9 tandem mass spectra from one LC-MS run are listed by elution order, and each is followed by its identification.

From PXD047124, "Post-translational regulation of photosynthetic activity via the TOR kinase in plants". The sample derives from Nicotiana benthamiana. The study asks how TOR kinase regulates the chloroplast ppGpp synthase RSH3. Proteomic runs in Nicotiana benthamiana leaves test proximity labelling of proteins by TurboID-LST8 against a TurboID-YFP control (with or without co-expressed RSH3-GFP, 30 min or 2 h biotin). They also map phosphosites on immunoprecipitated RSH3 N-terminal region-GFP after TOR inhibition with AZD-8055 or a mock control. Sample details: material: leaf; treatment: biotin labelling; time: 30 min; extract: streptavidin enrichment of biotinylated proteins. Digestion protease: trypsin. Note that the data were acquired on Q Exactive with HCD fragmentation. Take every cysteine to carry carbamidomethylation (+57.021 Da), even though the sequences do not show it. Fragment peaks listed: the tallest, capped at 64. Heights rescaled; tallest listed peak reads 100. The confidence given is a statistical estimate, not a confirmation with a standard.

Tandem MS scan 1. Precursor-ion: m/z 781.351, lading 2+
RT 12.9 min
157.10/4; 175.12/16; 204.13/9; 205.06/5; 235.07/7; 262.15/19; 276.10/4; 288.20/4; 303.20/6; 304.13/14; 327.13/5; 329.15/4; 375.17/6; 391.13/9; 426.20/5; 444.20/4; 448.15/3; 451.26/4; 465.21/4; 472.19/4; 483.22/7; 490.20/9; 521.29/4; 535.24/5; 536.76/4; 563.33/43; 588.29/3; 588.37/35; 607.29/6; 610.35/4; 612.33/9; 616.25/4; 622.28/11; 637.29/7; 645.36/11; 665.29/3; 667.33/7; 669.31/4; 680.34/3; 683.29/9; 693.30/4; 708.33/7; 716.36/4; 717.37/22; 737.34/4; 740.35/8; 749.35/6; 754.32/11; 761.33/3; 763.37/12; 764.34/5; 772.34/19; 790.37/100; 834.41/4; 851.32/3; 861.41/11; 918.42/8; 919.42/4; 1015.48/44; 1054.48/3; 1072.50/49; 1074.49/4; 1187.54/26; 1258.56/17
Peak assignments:
- 157.10: b2+
- 175.12: y1+
- 205.06: internal GM[+15.9949]
- 262.15: y2+
- 276.10: internal GM[+15.9949]A
- 304.13: b3+
- 327.13: internal DGPG
- 375.17: b4+
- 391.13: internal GM[+15.9949]AD
- 426.20: b5-CH4SO+
- 472.19: b5-H2O+
- 483.22: b6-CH4SO+
- 490.20: b5+
- 535.24: y5+
- 536.76: y12++
- 622.28: y6+
- 708.33: b9-CH4SO+
- 749.35: prec-CH4SO++
- 754.32: b9-H2O+
- 790.37: y8+
- 861.41: y9+
- 918.42: y10+
- 1015.48: y11+
- 1054.48: y12-H2O+
- 1072.50: y12+
- 1187.54: y13+
- 1258.56: y14+
Proposed sequence: VGM[+15.9949]ADGPGAPASGTDSR (0.99)
Precursor neutral mass: 1560.687 Da

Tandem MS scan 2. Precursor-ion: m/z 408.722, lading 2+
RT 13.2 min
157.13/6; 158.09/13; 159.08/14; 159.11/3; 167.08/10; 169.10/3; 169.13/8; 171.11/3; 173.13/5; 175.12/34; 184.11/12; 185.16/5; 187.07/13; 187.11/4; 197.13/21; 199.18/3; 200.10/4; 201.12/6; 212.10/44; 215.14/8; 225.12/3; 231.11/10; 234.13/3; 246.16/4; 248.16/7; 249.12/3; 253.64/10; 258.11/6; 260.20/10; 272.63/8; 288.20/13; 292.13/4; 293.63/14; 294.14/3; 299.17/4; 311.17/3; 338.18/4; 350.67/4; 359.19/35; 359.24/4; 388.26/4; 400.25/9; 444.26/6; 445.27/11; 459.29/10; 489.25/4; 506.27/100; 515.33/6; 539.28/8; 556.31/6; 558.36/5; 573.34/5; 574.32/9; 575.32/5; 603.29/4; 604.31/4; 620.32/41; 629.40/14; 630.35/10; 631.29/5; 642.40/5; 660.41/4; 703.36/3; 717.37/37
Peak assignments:
- 158.09: y1-NH3+
- 169.10: internal PA
- 169.13: a2+
- 175.12: y1+
- 184.11: internal PN-CO
- 197.13: b2+
- 212.10: internal PN
- 253.64: y4++
- 294.14: b3-NH3+
- 311.17: b3+
- 338.18: y2+
- 350.67: y6-NH3++
- 359.19: y6++
- 489.25: y4-NH3+
- 506.27: y4+
- 603.29: y5-NH3+
- 620.32: y5+
- 717.37: y6+
Proposed sequence: VPNPAYR (0.95)
Precursor neutral mass: 815.429 Da

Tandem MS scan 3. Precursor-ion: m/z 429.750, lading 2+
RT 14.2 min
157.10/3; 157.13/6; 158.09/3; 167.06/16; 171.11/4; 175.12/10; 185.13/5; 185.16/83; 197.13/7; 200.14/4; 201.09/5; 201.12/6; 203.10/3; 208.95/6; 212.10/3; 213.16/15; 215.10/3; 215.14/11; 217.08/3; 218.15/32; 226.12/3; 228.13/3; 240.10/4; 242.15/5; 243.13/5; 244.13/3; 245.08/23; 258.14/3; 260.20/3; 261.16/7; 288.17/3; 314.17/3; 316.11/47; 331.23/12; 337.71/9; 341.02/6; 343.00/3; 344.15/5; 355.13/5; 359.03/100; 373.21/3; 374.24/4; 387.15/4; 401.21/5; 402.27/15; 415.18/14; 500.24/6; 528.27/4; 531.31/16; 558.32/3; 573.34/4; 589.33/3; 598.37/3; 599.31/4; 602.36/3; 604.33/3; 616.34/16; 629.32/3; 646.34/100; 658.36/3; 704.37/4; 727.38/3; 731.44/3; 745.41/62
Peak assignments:
- 157.13: internal AI-CO
- 185.13: internal AI
- 185.16: a2+
- 200.14: y2-H2O+
- 201.09: internal EA
- 201.12: y2-NH3+
- 213.16: b2+
- 215.10: internal VD
- 217.08: internal DE-CO
- 218.15: y2+
- 245.08: internal DE
- 314.17: internal EAI
- 316.11: internal DEA
- 331.23: y3+
- 344.15: internal VDE
- 373.21: y7++
- 402.27: y4+
- 415.18: internal VDEA
- 528.27: b5+
- 531.31: y5+
- 646.34: y6+
- 745.41: y7+
Proposed sequence: IVDEAIAK (0.99)
Precursor neutral mass: 857.485 Da

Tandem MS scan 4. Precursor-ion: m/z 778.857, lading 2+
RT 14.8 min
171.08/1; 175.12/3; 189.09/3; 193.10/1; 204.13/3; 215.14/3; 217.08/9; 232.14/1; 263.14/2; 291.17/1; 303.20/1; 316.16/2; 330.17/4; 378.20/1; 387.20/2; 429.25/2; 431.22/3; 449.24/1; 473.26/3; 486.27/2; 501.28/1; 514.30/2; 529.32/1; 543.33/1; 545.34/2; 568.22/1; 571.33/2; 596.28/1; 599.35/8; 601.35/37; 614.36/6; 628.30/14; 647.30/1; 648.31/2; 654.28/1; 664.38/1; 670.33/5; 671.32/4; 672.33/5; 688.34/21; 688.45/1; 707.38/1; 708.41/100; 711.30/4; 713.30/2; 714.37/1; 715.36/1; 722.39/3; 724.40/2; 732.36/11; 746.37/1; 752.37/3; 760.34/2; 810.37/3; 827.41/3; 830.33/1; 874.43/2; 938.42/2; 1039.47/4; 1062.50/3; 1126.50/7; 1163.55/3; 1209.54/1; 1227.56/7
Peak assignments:
- 189.09: a2+
- 204.13: y2+
- 217.08: b2+
- 291.17: y3+
- 330.17: b3+
- 378.20: y4+
- 431.22: b4+
- 449.24: y5+
- 596.28: y6+
- 647.30: y7-CH4SO+
- 711.30: y7+
- 746.37: y8-CH4SO+
- 810.37: y8+
- 874.43: y9-CH4SO+
- 938.42: y9+
- 1039.47: y10+
- 1062.50: y11-CH4SO+
- 1126.50: y11+
- 1163.55: y12-CH4SO+
- 1209.54: y12-H2O+
- 1227.56: y12+
Proposed sequence: SEITSTQVDM[+15.9949]ASSGK (0.99)
Precursor neutral mass: 1555.699 Da

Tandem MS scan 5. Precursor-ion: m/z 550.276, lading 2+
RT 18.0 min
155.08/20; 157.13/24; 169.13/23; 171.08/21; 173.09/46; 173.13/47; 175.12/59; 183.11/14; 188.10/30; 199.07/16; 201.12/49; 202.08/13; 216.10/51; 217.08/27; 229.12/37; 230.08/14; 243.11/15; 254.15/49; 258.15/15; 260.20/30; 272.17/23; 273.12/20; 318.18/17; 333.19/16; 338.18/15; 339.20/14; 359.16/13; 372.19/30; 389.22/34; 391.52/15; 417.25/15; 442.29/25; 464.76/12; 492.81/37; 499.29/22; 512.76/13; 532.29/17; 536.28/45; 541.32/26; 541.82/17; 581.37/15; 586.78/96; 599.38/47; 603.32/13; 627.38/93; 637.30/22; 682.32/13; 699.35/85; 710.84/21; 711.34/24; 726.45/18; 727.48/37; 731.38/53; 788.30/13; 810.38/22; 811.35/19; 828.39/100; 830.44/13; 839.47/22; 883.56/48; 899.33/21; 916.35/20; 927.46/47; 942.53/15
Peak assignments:
- 155.08: b2-H2O+
- 173.09: b2+
- 254.15: b3-H2O+
- 258.15: y2-NH3+
- 372.19: y3-NH3+
- 389.22: y3+
- 536.28: y4+
- 682.32: y5-NH3+
- 699.35: y5+
- 711.34: b6+
- 810.38: y6-H2O+
- 811.35: y6-NH3+
- 828.39: y6+
- 927.46: y7+
Proposed sequence: ATVEYFNQK (0.99)
Precursor neutral mass: 1098.537 Da

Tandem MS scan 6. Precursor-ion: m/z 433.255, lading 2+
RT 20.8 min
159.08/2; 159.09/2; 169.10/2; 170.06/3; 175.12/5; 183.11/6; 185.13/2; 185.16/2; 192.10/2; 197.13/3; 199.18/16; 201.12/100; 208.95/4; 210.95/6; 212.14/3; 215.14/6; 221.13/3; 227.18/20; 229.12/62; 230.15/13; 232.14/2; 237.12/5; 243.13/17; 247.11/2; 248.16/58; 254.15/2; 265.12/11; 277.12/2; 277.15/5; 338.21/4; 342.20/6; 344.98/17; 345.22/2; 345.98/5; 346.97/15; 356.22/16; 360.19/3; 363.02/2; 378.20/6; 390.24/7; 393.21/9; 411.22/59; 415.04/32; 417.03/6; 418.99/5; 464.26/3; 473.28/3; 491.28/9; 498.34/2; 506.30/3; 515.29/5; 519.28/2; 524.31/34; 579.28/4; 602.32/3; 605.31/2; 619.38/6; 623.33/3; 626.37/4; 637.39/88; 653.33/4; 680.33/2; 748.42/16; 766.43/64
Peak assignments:
- 199.18: internal LL-CO
- 201.12: a2+
- 215.14: internal EL-CO
- 227.18: internal LL
- 229.12: b2+
- 230.15: y2-H2O+
- 237.12: internal YT-CO
- 243.13: internal EL
- 247.11: internal YT-H2O
- 248.16: y2+
- 265.12: internal YT
- 277.15: internal LY
- 338.21: internal ELL-H2O
- 342.20: b3+
- 356.22: internal ELL
- 360.19: internal LYT-H2O
- 378.20: internal LYT
- 390.24: internal LLY
- 393.21: y3-H2O+
- 411.22: y3+
- 491.28: internal LLYT
- 506.30: y4-H2O+
- 519.28: internal ELLY
- 524.31: y4+
- 619.38: y5-H2O+
- 637.39: y5+
- 748.42: y6-H2O+
- 766.43: y6+
Proposed sequence: VELLYTK (0.99)
Precursor neutral mass: 864.495 Da

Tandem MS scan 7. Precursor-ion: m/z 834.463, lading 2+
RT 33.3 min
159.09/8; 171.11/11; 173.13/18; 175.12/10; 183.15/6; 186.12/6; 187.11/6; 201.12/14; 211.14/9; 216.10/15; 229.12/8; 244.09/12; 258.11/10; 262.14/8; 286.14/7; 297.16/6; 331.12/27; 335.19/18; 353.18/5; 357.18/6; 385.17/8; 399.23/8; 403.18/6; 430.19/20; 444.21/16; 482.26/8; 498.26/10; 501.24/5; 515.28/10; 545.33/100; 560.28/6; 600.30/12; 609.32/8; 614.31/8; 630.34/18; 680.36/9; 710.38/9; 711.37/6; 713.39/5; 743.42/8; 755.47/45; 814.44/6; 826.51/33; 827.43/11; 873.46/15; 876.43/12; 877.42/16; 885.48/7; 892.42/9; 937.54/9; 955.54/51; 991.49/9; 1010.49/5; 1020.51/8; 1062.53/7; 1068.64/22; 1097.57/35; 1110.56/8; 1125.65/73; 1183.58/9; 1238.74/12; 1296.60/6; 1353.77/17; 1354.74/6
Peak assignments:
- 171.11: internal LG
- 173.13: internal IS-CO
- 183.15: internal PI-CO
- 187.11: b2+
- 201.12: internal IS
- 211.14: internal PI
- 216.10: internal SQ
- 229.12: internal DL
- 244.09: internal QD
- 286.14: internal DLG
- 297.16: b3-H2O+
- 331.12: internal SQD
- 335.19: y3+
- 357.18: internal QDL
- 399.23: internal DLGI
- 430.19: b4+
- 444.21: internal SQDL
- 545.33: y5+
- 600.30: b6+
- 713.39: b7+
- 755.47: y7+
- 826.51: y8+
- 937.54: y9-H2O+
- 955.54: y9+
- 1068.64: y10+
- 1125.65: y11+
- 1238.74: y12+
- 1353.77: y13+
Proposed sequence: VSQDLGIEAPIPISTK (0.99)
Precursor neutral mass: 1666.911 Da

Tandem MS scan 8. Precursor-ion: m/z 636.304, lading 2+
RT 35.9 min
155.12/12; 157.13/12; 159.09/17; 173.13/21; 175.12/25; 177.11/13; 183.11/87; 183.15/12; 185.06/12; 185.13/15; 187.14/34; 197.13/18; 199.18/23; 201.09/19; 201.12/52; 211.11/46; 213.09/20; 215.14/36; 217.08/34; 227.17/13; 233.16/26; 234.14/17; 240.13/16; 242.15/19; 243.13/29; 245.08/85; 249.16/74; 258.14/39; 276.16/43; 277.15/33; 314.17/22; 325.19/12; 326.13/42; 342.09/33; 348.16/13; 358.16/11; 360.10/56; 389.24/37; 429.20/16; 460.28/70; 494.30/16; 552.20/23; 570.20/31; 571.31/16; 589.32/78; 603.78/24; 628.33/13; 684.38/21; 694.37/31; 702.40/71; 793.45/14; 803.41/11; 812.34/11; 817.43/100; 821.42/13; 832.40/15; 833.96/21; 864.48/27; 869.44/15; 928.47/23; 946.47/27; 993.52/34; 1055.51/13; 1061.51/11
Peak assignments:
- 157.13: internal AL-CO
- 183.11: a2+
- 185.13: internal AL
- 201.09: internal EA
- 211.11: b2+
- 215.14: internal LE-CO
- 217.08: internal DE-CO
- 243.13: internal LE
- 245.08: internal DE
- 258.14: y2-H2O+
- 276.16: y2+
- 314.17: internal LEA
- 326.13: b3+
- 342.09: internal DED-H2O
- 358.16: internal EDL
- 360.10: internal DED
- 389.24: y3+
- 429.20: internal DLEA
- 460.28: y4+
- 552.20: b5-H2O+
- 570.20: b5+
- 571.31: y5-H2O+
- 589.32: y5+
- 702.40: y6+
- 817.43: y7+
- 928.47: y8-H2O+
- 946.47: y8+
- 1061.51: y9+
Proposed sequence: [-17.0265]-QVDEDLEALEK (0.99)
Precursor neutral mass: 1270.593 Da

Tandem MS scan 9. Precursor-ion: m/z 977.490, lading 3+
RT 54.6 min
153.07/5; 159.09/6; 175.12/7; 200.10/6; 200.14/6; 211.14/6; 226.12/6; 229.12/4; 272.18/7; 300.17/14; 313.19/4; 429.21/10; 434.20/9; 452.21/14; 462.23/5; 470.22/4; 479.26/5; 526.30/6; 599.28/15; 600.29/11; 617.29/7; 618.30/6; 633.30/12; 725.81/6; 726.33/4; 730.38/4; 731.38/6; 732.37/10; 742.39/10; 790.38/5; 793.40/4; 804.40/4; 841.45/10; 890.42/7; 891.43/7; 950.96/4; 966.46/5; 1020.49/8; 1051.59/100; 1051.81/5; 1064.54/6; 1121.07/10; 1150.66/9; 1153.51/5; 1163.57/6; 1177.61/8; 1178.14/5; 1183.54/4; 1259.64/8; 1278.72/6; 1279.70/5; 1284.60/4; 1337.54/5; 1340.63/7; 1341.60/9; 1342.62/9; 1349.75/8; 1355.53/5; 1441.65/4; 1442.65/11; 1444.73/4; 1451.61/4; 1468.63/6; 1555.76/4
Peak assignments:
- 159.09: immonium W
- 175.12: y1+
- 200.10: internal AQ
- 211.14: internal PL
- 272.18: a2+
- 300.17: b2+
- 313.19: internal IAQ
- 429.21: b3+
- 526.30: y9++
- 742.39: y6+
- 790.38: b6+
- 841.45: y7+
- 1051.59: y9+
- 1150.66: y10+
- 1278.72: y11+
- 1337.54: b11-H2O+
- 1349.75: y12+
- 1355.53: b11+
- 1468.63: b12+
Proposed sequence: LWEPTYEDSM[+15.9949]SLIAQVPLVAAYVYR (0.99)
Precursor neutral mass: 2929.448 Da